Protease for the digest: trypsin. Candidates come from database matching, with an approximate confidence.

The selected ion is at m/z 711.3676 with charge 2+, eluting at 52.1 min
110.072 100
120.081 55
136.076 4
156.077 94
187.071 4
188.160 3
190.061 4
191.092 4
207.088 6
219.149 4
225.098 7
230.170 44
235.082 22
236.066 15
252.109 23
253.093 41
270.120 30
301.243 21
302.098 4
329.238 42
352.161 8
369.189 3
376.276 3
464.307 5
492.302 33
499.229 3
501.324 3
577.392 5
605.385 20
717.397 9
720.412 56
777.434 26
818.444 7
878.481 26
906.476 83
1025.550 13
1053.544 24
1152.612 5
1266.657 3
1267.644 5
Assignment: [TMT6plex]-VYLDGEFVNH, secure, 99%
Elemental formula: C63[13C]4H97N14[15N]O19
Matched intensity: 89%
Measured neutral mass: 1420.721 Da
Peak labels: 110.072 imm(H); 156.077 y1; 906.476 b6; 720.412 b4; 120.081 imm(F); 230.170 tag ion; 329.238 b1; 253.093 y2-NH3; 492.302 b2; 270.120 y2; 777.434 b5; 878.481 a6; 1053.544 b7; 252.109 y2-H2O; 301.243 a1; 605.385 b3; 1025.550 a7; 352.161 y3-NH3; 1152.612 b8; 464.307 a2; 577.392 a3; 187.071 internal GE; 302.098 internal DGE; 136.076 imm(Y); 499.229 y4-NH3; 369.189 y3; 1266.657 b9